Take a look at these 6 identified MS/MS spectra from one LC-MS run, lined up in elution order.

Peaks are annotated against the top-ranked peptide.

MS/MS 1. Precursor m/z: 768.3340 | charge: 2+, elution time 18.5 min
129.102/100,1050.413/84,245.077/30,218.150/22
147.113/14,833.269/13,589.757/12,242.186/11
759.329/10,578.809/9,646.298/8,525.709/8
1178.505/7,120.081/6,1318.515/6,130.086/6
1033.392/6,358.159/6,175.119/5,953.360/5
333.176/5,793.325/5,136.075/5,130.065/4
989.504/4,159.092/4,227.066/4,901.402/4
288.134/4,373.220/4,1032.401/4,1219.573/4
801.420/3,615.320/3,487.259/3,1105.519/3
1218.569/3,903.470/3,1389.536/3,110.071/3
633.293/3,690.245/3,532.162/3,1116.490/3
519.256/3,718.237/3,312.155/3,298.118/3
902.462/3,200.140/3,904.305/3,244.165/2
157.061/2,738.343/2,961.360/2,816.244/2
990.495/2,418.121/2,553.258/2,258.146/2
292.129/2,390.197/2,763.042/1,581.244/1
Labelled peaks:
147.113 y1
218.150 y2
333.176 y3
519.256 y4
633.293 y5
793.325 y6
953.360 y7
1050.413 y8
525.709 y8(2+)
1178.505 y9
589.757 y9(2+)
646.298 y10(2+)
245.077 b2
358.159 b3
1318.515 b10
1389.536 b11
129.102 y1-H2O
130.086 y1-NH3
200.140 y2-H2O
1032.401 y8-H2O
1033.392 y8-NH3
581.244 y9-NH3(2+)
227.066 b2-H2O
759.329 prec-H2O(2+)
242.186 int(IK)
418.121 int(PC(+57.02)C(+57.02))
532.162 int(PC(+57.02)C(+57.02)N)
718.237 int(PC(+57.02)C(+57.02)NW)
833.269 int(PC(+57.02)C(+57.02)NWD)
159.092 imm. W
Possible peptides: {"EDIKPC(+57.02)C(+57.02)NWDAK": "near certain"}
Looks chimeric with: FGTDSQYNAYNEK, charge 2, m/z 768.83; its peaks: y3 390.197, y4 553.258, y6 738.343, y7 901.402, y9 1116.490

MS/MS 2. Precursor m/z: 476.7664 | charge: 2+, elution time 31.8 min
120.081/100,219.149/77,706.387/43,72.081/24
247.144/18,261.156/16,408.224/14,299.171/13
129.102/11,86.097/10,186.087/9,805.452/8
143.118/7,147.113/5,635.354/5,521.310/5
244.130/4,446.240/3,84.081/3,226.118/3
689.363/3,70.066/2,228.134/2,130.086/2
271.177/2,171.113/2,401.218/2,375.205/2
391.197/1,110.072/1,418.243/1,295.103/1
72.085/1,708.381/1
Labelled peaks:
147.113 y1
261.156 y2
408.224 y3
521.310 y4
635.354 y5
706.387 y6
805.452 y7
247.144 b2
129.102 y1-H2O
130.086 y1-NH3
244.130 y2-NH3
391.197 y3-NH3
689.363 y6-NH3
219.149 a2
143.118 int(VA-CO)
171.113 int(VA)
186.087 int(AN)
228.134 int(NL)
299.171 int(ANL)
375.205 int(NLF)
446.240 int(ANLF)
72.081 imm. V
84.081 imm. K-NH3
86.097 imm. L/I
120.081 imm. F
Possible peptides: {"FVANLFNK": "near certain"}

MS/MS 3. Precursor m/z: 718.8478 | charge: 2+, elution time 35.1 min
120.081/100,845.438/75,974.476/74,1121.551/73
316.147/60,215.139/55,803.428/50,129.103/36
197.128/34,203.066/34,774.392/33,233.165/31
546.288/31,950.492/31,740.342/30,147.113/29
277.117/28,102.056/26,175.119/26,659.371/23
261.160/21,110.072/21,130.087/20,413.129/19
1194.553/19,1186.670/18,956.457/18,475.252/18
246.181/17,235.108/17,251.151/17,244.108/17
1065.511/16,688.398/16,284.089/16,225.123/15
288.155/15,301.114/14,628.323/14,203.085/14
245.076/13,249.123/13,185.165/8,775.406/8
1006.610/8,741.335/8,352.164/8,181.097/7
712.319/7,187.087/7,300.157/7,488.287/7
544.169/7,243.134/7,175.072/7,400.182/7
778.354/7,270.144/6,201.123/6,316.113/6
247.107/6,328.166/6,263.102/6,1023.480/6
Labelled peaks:
147.113 y1
246.181 y2
475.252 y4
546.288 y5
659.371 y6
774.392 y7
845.438 y8
974.476 y9
1121.551 y10
203.066 b2
316.147 b3
129.103 y1-H2O
130.087 y1-NH3
956.457 y9-H2O
175.072 a2
288.155 a3
233.165 int(IF-CO)
249.123 int(FE-CO)
261.160 int(IF)
277.117 int(FE)
300.157 int(ADI)
301.114 int(AND)
316.113 int(EAD)
400.182 int(ANDV)
102.056 imm. E
120.081 imm. F
Possible peptides: {"SDIFEADIANDVK": "near certain"}

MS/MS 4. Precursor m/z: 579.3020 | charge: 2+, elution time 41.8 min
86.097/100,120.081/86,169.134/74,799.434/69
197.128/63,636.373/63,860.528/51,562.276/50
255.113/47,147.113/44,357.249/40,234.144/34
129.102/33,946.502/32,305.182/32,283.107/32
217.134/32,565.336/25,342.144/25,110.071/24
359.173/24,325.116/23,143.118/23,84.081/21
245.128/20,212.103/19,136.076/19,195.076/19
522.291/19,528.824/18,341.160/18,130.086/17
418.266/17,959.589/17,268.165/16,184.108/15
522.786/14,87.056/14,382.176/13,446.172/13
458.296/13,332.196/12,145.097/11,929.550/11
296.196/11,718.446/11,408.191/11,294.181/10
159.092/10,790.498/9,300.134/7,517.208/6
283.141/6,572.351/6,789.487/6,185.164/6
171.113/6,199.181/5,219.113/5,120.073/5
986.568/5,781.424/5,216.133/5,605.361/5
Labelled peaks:
147.113 y1
234.144 y2
305.182 y3
418.266 y4
565.336 y5
636.373 y6
799.434 y7
946.502 y8
212.103 b2
359.173 b3
129.102 y1-H2O
130.086 y1-NH3
216.133 y2-H2O
781.424 y7-H2O
195.076 b2-NH3
341.160 b3-H2O
342.144 b3-NH3
87.056 a1
184.108 a2
217.134 int(PF-CO)
219.113 int(AF)
245.128 int(PF)
332.196 int(AFL)
382.176 int(FYA)
408.191 int(PFY)
84.081 imm. K-NH3
86.097 imm. L/I
120.081 imm. F
136.076 imm. Y
Possible peptides: {"NPFYAFLASK": "near certain"}

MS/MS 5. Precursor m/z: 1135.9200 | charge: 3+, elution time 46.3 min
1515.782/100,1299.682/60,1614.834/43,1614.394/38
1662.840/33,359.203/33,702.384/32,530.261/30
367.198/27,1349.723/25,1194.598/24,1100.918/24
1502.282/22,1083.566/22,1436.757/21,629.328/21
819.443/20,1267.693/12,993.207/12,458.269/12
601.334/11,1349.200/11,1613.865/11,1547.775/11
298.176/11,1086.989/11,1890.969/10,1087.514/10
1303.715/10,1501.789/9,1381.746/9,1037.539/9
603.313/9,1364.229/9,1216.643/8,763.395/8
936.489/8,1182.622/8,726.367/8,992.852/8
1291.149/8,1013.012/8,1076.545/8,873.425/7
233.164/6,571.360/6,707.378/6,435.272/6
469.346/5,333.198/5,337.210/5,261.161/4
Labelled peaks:
359.203 y3
458.269 y4
571.360 y5
1303.715 y12
1515.782 y14
1662.840 y15
1194.598 y21(2+)
1299.682 y23(2+)
1349.200 y24(2+)
1501.789 y27(2+)
1216.643 b11
1890.969 b16
936.489 y17-H2O(2+)
1291.149 y23-NH3(2+)
1502.282 y27(2+)+i
Possible peptides: {"(+42.01)-M(+15.99)ITAAYVPLPTYHNLFPDSMTATQLLVPSR": "very likely"}

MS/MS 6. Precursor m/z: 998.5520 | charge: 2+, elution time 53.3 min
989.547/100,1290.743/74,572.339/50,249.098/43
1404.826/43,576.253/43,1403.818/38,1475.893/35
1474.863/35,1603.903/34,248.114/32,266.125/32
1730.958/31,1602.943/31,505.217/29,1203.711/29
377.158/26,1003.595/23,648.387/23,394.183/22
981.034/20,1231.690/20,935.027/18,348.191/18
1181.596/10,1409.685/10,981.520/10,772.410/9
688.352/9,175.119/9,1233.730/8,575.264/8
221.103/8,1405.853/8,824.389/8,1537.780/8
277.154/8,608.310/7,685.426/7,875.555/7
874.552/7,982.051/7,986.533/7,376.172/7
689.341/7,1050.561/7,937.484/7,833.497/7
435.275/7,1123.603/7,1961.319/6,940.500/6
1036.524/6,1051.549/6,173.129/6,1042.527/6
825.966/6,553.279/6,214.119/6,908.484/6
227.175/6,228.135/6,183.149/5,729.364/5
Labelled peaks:
175.119 y1
435.275 y3
648.387 y5
874.552 y7
1003.595 y8
1203.711 y10
1290.743 y11
1403.818 y12
1474.863 y13
266.125 b2
394.183 b3
248.114 b2-H2O
249.098 b2-NH3
376.172 b3-H2O
377.158 b3-NH3
505.217 b4-NH3
575.264 b5-H2O
576.253 b5-NH3
688.352 b6-H2O
689.341 b6-NH3
772.410 b14-H2O(2+)
989.547 prec-H2O(2+)
214.119 int(NV)
227.175 int(LL)
228.135 int(LN)
875.555 y7+i
1404.826 y12+i
Possible peptides: {"QHQQALSSLELLNVLFR": "near certain"}

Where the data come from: Sample: Homo sapiens. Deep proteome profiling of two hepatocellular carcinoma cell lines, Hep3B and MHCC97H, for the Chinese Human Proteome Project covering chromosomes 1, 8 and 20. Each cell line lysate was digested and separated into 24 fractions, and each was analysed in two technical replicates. The sample: run type: fraction series; strain: Hep3B; material: cells; health: hepatocellular carcinoma; method: Q Exactive, data-dependent LC-MS/MS; fraction: fraction 20. How were the ions fragmented? By HCD.